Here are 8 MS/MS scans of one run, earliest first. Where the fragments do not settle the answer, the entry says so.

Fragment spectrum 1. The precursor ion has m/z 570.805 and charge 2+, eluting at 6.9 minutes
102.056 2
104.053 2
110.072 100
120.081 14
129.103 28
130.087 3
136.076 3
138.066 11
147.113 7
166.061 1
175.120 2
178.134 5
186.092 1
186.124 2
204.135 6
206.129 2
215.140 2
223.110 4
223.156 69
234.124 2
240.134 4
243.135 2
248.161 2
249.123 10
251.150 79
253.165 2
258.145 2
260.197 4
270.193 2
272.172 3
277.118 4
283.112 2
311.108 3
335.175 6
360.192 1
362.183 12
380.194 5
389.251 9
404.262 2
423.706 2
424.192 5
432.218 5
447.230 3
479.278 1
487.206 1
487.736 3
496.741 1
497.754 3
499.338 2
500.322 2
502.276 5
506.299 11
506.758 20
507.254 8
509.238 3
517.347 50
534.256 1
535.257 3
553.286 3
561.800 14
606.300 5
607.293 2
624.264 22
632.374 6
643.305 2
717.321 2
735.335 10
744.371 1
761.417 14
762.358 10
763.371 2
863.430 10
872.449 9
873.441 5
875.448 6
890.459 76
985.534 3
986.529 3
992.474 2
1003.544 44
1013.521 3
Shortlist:
1. HLEEDLRTK | 99%
Calculated mass: 1139.5935 Da; Backbone bonds with an ion: 8 of 8; Source protein: Tektin-2 (TEKT2, Q9UIF3); Residues whose order the peaks leave open: none
Fragment ions: 147.113 y1 | 248.161 y2 | 404.262 y3 | 517.347 y4 | 632.374 y5 | 761.417 y6 | 890.459 y7 | 1003.544 y8 | 502.276 y8 2+ | 251.150 b2 | 380.194 b3 | 509.238 b4 | 624.264 b5 | 447.230 b7 2+ | 497.754 b8 2+ | 129.103 y1-H2O | 130.087 y1-NH3 | 499.338 y4-H2O | 500.322 y4-NH3 | 872.449 y7-H2O | 873.441 y7-NH3 | 985.534 y8-H2O | 362.183 b3-H2O | 223.156 a2 | 561.800 parent-H2O 2+ | 215.140 LE-CO internal | 243.135 LE internal | 270.193 LR internal | 487.206 LEED internal | 102.056 Imm-E | 110.072 Imm-H | 986.529 y8-H2O isotope

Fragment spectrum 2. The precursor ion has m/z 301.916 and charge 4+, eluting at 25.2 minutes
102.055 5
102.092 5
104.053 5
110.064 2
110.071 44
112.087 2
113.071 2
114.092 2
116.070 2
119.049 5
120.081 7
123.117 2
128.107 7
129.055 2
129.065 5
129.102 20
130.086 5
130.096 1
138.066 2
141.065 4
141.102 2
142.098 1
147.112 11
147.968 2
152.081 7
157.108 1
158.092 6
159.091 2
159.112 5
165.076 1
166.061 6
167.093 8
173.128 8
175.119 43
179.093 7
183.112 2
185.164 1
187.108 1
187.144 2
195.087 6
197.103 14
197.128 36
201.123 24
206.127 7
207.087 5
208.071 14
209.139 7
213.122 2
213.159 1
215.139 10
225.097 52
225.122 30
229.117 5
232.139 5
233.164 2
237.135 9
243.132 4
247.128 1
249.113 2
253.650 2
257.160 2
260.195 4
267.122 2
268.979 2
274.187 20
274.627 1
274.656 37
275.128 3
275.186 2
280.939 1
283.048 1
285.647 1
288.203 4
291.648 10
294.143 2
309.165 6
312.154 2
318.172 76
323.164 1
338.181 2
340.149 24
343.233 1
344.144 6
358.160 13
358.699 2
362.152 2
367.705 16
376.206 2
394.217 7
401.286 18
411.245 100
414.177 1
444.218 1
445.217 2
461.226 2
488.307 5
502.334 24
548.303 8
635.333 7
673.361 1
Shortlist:
1. ELDLVSHHVR | 99%
Calculated mass: 1203.6360 Da; Backbone bonds with an ion: 8 of 9; Source protein: Nucleobindin-2 (NUCB2, P80303); Residues whose order the peaks leave open: E1-L2
Fragment ions: 175.119 y1 | 274.187 y2 | 411.245 y3 | 206.127 y3 2+ | 548.303 y4 | 274.656 y4 2+ | 635.333 y5 | 318.172 y5 2+ | 367.705 y6 2+ | 243.132 b2 | 358.160 b3 | 157.108 y1-H2O | 158.092 y1-NH3 | 257.160 y2-NH3 | 394.217 y3-NH3 | 309.165 y5-H2O 2+ | 358.699 y6-H2O 2+ | 225.122 b2-H2O | 340.149 b3-H2O | 102.055 a1 | 215.139 a2 | 159.112 VS-CO internal | 185.164 LV-CO internal | 187.108 VS internal | 197.103 SH-CO internal | 201.123 LD-CO internal | 207.087 SH-H2O internal | 209.139 HV-CO internal | 213.159 LV internal | 225.097 SH internal | 229.117 LD internal | 237.135 HV internal | 461.226 VSHH internal | 110.071 Imm-H | 112.087 Imm-R-NH3

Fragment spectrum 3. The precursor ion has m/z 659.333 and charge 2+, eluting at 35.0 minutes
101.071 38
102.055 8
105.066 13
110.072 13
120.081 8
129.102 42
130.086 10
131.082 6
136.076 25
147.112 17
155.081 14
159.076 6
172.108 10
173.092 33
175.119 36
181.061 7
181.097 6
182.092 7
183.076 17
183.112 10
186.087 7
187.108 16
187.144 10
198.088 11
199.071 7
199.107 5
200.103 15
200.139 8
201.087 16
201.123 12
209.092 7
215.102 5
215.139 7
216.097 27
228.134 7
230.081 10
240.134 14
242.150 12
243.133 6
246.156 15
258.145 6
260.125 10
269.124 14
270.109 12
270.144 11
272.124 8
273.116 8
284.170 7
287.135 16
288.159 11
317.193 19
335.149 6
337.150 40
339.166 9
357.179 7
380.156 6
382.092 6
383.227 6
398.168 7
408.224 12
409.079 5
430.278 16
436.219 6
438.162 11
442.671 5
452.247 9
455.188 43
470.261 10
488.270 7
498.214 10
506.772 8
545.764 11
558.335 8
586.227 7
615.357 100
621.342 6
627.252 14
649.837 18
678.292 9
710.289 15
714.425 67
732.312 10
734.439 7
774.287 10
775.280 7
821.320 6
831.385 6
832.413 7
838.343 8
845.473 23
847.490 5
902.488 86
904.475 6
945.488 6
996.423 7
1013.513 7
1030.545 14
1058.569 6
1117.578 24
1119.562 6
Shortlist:
1. QASQGMVGQLAAR isolated at M+1 | 50%
2. Q[+0.9840]ASQGMVGQLAAR | 40%
The extra dalton could be deamidation or an isotope peak.
Source protein: RuvB-like 2 (RUVBL2, Q9Y230)
Fragment ions, assuming the first: 175.119 y1 | 246.156 y2 | 317.193 y3 | 430.278 y4 | 558.335 y5 | 615.357 y6 | 714.425 y7 | 845.473 y8 | 902.488 y9 | 1030.545 y10 | 1117.578 y11 | 200.103 b2 | 287.135 b3 | 1013.513 y10-NH3 | 182.092 b2-H2O | 183.076 b2-NH3 | 269.124 b3-H2O | 270.109 b3-NH3 | 398.168 b4-NH3 | 455.188 b5-NH3 | 586.227 b6-NH3 | 101.071 a1 | 172.108 a2 | 649.837 parent-H2O 2+ | 131.082 AS-CO internal | 159.076 AS internal | 186.087 QG internal | 198.088 SQ-H2O internal | 216.097 SQ internal | 242.150 QL internal

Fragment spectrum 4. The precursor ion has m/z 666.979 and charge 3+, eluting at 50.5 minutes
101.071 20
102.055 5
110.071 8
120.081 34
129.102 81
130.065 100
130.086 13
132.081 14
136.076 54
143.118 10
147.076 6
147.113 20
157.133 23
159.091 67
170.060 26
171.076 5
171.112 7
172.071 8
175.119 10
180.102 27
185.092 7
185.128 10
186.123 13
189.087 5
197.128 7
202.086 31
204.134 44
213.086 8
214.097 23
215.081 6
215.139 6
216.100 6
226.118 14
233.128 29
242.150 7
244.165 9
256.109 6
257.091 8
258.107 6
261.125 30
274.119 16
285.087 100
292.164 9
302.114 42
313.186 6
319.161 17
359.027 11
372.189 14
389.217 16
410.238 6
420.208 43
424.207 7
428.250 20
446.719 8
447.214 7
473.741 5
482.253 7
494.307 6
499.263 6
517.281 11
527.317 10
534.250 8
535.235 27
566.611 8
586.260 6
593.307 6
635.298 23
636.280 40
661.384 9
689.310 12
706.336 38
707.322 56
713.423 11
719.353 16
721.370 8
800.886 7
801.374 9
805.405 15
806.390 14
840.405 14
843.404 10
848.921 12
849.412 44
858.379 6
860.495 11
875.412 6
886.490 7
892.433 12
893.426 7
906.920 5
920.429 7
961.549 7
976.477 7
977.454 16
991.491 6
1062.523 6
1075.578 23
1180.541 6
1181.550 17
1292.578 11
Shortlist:
1. WDPYKQGFGNVATN[+0.9840]TDGK | 90%
2. WDPYKQGFGN[+0.9840]VATNTDGK | 10%
The doubt is over which residue is modified.
Calculated mass: 1997.9119 Da; Backbone bonds with an ion: 16 of 17; Source protein: Fibrinogen beta chain (FGB, P02675); Residues whose order the peaks leave open: K5-Q6
Fragment ions, assuming the first: 147.113 y1 | 204.134 y2 | 319.161 y3 | 420.208 y4 | 535.235 y5 | 636.280 y6 | 707.322 y7 | 806.390 y8 | 920.429 y9 | 977.454 y10 | 1181.550 y12 | 719.353 y14 2+ | 800.886 y15 2+ | 849.412 y16 2+ | 566.611 y16 3+ | 906.920 y17 2+ | 302.114 b2 | 875.412 b7 | 129.102 y1-H2O | 130.086 y1-NH3 | 186.123 y2-H2O | 689.310 y7-H2O | 1292.578 y13-NH3 | 840.405 y16-H2O 2+ | 858.379 b7-NH3 | 274.119 a2 | 389.217 PYK internal | 721.370 PYKQGF internal | 101.071 Imm-Q | 120.081 Imm-F | 136.076 Imm-Y | 159.091 Imm-W

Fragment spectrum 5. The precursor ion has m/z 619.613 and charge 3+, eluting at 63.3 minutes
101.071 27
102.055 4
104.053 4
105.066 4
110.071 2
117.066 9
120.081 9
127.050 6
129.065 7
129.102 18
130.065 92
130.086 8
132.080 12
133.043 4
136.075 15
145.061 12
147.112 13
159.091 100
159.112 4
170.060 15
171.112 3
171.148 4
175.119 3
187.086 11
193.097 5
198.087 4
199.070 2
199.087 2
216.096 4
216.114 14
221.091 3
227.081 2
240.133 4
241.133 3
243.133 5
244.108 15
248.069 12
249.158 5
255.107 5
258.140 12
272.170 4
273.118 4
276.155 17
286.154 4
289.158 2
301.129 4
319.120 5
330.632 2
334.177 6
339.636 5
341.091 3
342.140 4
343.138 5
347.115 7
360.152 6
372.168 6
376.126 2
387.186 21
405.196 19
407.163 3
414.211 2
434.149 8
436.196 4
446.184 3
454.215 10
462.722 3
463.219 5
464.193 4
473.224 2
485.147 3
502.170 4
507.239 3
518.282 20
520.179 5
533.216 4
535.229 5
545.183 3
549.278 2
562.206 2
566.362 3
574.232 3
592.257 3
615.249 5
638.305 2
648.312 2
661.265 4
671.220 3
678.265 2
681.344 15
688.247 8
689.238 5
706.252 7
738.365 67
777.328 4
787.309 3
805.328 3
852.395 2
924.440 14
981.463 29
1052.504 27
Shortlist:
1. GSQSC[+57.0215]WVAGWGYIEEK | 99%
Calculated mass: 1855.8199 Da; Backbone bonds with an ion: 14 of 15; Source protein: Acrosin (ACR, P10323); Residues whose order the peaks leave open: G1-S2
Fragment ions: 147.112 y1 | 276.155 y2 | 405.196 y3 | 518.282 y4 | 681.344 y5 | 738.365 y6 | 924.440 y7 | 462.722 y7 2+ | 981.463 y8 | 1052.504 y9 | 145.061 b2 | 273.118 b3 | 360.152 b4 | 520.179 b5 | 706.252 b6 | 805.328 b7 | 129.102 y1-H2O | 130.086 y1-NH3 | 258.140 y2-H2O | 387.186 y3-H2O | 454.215 y7-NH3 2+ | 127.050 b2-H2O | 255.107 b3-H2O | 342.140 b4-H2O | 502.170 b5-H2O | 688.247 b6-H2O | 689.238 b6-NH3 | 787.309 b7-H2O | 117.066 a2 | 678.265 a6 | 777.328 a7 | 129.065 AG internal | 171.112 VA internal | 193.097 GY-CO internal | 198.087 SQ-H2O internal | 216.096 SQ internal | 216.114 GW-CO internal | 221.091 GY internal | 243.133 IE internal | 244.108 GW internal | 248.069 SC[+57.0215] internal | 286.154 WV internal | 301.129 GWG internal | 319.120 C[+57.0215]W-CO internal | 334.177 GYI internal | 347.115 C[+57.0215]W internal | 372.168 AGWG internal | 376.126 QSC[+57.0215] internal | 414.211 WVAG internal | 434.149 SC[+57.0215]W internal | 446.184 C[+57.0215]WV internal | 463.219 GYIE internal | 464.193 GWGY internal | 533.216 SC[+57.0215]WV internal | 562.206 QSC[+57.0215]W internal | 101.071 Imm-Q | 102.055 Imm-E | 133.043 Imm-C(cam) | 136.075 Imm-Y | 159.091 Imm-W

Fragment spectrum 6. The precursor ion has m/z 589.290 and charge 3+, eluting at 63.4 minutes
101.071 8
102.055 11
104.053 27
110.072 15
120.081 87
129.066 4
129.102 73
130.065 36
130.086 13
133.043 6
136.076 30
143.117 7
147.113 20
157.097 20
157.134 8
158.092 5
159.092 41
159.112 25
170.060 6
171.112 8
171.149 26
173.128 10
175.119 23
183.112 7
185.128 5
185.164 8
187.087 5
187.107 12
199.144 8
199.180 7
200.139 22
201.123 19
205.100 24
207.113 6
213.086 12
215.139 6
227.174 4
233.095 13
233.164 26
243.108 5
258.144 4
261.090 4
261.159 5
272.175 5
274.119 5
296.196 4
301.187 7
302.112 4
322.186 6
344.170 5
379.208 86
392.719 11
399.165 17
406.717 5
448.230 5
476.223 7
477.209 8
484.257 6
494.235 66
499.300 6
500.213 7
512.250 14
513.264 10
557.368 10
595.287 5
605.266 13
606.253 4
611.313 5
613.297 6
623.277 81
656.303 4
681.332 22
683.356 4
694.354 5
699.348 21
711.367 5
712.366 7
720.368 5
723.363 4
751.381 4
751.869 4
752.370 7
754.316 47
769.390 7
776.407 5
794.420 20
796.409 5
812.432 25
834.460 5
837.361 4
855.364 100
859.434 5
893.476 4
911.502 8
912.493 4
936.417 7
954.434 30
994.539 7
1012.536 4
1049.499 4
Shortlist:
1. AKTPDWLVTMEN[+0.9840]GFR | 99%
Calculated mass: 1764.8505 Da; Backbone bonds with an ion: 12 of 14; Source protein: Protein FAM170A (FAM170A, A1A519); Residues whose order the peaks leave open: A1-K2, P4-D5
Fragment ions: 175.119 y1 | 322.186 y2 | 379.208 y3 | 494.235 y4 | 623.277 y5 | 754.316 y6 | 855.364 y7 | 954.434 y8 | 200.139 b2 | 301.187 b3 | 513.264 b5 | 699.348 b6 | 812.432 b7 | 406.717 b7 2+ | 911.502 b8 | 1012.536 b9 | 158.092 y1-NH3 | 476.223 y4-H2O | 477.209 y4-NH3 | 605.266 y5-H2O | 606.253 y5-NH3 | 837.361 y7-H2O | 936.417 y8-H2O | 1049.499 y9-H2O | 183.112 b2-NH3 | 681.332 b6-H2O | 794.420 b7-H2O | 994.539 b9-H2O | 173.128 VT-CO internal | 201.123 VT internal | 205.100 TM-CO internal | 213.086 PD internal | 233.095 TM internal | 261.090 ME internal | 274.119 DW-CO internal | 302.112 DW internal | 399.165 PDW internal | 500.213 TPDW internal | 512.250 PDWL internal | 611.313 PDWLV internal | 712.366 PDWLVT internal | 102.055 Imm-E | 104.053 Imm-M | 120.081 Imm-F | 159.092 Imm-W

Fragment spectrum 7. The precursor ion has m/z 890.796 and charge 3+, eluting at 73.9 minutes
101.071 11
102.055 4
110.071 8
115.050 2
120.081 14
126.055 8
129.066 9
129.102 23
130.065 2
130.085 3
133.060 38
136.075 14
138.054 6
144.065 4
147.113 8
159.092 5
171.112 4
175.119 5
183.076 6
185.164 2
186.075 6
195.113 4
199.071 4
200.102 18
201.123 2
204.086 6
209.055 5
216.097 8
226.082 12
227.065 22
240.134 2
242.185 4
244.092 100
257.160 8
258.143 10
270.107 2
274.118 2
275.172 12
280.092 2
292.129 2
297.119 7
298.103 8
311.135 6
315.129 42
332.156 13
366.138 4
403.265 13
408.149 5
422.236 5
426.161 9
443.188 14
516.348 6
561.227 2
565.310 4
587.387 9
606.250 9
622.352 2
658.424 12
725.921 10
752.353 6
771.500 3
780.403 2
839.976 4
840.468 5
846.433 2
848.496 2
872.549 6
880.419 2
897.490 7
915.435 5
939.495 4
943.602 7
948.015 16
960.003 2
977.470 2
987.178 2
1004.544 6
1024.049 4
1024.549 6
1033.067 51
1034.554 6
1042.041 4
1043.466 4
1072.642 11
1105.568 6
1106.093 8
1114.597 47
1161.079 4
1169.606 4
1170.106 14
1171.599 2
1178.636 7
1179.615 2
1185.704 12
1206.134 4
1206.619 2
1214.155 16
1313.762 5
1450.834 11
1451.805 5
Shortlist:
1. DQAQYGLTDEVHQLEATIAALKQK | 99%
Calculated mass: 2669.3661 Da; Backbone bonds with an ion: 17 of 23; Source protein: Tektin-2 (TEKT2, Q9UIF3); Residues whose order the peaks leave open: D1-Q2, G6-L7, E10-V11, H12-L14, E15-A16
Fragment ions: 147.113 y1 | 275.172 y2 | 403.265 y3 | 516.348 y4 | 587.387 y5 | 658.424 y6 | 771.500 y7 | 872.549 y8 | 1072.642 y10 | 1450.834 y13 | 725.921 y13 2+ | 839.976 y15 2+ | 897.490 y16 2+ | 948.015 y17 2+ | 1033.067 y19 2+ | 1114.597 y20 2+ | 1178.636 y21 2+ | 1214.155 y22 2+ | 244.092 b2 | 315.129 b3 | 443.188 b4 | 606.250 b5 | 129.102 y1-H2O | 130.085 y1-NH3 | 257.160 y2-H2O | 258.143 y2-NH3 | 939.495 y17-NH3 2+ | 1024.549 y19-NH3 2+ | 1106.093 y20-NH3 2+ | 1170.106 y21-NH3 2+ | 226.082 b2-H2O | 227.065 b2-NH3 | 297.119 b3-H2O | 298.103 b3-NH3 | 426.161 b4-NH3 | 216.097 a2 | 171.112 GL internal | 200.102 QA internal | 242.185 LK internal | 292.129 QY internal | 101.071 Imm-Q | 102.055 Imm-E | 110.071 Imm-H | 136.075 Imm-Y

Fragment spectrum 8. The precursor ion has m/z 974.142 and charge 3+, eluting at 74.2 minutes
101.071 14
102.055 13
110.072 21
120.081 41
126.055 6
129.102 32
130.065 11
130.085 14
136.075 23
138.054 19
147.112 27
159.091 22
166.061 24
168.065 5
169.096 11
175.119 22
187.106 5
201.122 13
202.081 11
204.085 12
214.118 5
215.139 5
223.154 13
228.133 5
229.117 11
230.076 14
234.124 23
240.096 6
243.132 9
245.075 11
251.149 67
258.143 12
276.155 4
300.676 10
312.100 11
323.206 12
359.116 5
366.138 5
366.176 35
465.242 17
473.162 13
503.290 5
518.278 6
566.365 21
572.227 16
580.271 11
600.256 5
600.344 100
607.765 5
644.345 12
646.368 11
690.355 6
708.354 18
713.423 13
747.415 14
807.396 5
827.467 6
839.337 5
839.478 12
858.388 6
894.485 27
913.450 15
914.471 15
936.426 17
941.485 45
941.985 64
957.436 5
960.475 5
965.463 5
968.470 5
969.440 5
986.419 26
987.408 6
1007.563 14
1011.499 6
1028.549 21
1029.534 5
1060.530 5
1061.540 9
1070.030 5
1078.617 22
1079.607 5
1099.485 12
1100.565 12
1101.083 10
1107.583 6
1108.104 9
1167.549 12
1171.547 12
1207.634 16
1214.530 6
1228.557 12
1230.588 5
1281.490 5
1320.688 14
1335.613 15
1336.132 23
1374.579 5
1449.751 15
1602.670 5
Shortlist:
1. LHDVN[+0.9840]SDGFLDEQELEALFTKELEK | 99%
Calculated mass: 2919.4026 Da; Backbone bonds with an ion: 19 of 24; Source protein: Nucleobindin-2 (NUCB2, P80303); Residues whose order the peaks leave open: L1-H2, S6-D7, E12-Q13, E14-L15, E22-L23
Fragment ions: 147.112 y1 | 276.155 y2 | 518.278 y4 | 646.368 y5 | 747.415 y6 | 894.485 y7 | 1007.563 y8 | 1078.617 y9 | 1207.634 y10 | 1449.751 y12 | 1070.030 y18 2+ | 1228.557 y21 2+ | 1335.613 y23 2+ | 251.149 b2 | 366.176 b3 | 465.242 b4 | 580.271 b5 | 839.337 b8 | 986.419 b9 | 1099.485 b10 | 1214.530 b11 | 607.765 b11 2+ | 957.436 b17 2+ | 129.102 y1-H2O | 130.085 y1-NH3 | 258.143 y2-H2O | 130.065 y2-NH3 2+ | 1061.540 y18-NH3 2+ | 223.154 a2 | 968.470 parent-NH3 3+ | 101.071 Imm-Q | 102.055 Imm-E | 110.072 Imm-H | 120.081 Imm-F

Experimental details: Origin (species): Homo sapiens. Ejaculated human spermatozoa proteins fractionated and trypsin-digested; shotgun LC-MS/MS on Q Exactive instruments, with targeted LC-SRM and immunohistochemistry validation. Experimental condition: material: ejaculated spermatozoa. Protein cleavage by trypsin. The data were collected using HCD fragmentation.